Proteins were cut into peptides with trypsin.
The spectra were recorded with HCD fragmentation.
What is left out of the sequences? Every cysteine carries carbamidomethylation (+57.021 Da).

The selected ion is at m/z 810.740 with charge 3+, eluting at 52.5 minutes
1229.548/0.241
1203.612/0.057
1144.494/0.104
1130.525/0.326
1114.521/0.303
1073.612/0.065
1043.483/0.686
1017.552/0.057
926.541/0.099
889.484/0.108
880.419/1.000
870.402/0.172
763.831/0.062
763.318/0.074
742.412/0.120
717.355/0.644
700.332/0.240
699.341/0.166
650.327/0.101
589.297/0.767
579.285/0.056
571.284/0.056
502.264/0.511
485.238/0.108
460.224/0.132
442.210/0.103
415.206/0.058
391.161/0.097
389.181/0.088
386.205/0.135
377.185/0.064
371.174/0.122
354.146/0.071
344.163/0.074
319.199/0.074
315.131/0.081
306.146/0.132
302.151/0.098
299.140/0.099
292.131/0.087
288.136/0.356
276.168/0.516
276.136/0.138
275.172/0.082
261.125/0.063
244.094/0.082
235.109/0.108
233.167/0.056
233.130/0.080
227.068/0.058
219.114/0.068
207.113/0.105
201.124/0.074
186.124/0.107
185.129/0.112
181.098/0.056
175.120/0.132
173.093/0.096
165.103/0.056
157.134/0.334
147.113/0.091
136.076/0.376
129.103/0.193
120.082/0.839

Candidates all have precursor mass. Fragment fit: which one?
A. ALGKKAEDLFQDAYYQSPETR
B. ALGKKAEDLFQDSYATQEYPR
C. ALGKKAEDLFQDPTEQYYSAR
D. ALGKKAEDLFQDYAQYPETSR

Answer: A
b and y ions matched in the spectrum: 12 for A, 6 for B, 6 for C and 8 for D.

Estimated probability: 99%
Peak labels: y1 = 175.120, y2 = 276.168, y4 = 502.264, y5 = 589.297, y6 = 717.355, y7 = 880.419, y8 = 1043.483, y9 = 1114.521, y10 = 1229.548, b2 = 185.129, b9 = 926.541, b10 = 1073.612, y4-NH3 = 485.238, y5-H2O = 571.284, y6-H2O = 699.341, y6-NH3 = 700.332, a2 = 157.134, int. GK = 186.124, int. AY-CO = 207.113, int. AY = 235.109, int. QD = 244.094, int. FQ = 276.136, int. YQ = 292.131, int. QDA = 315.131, int. FQD = 391.161, imm. F = 120.082, imm. Y = 136.076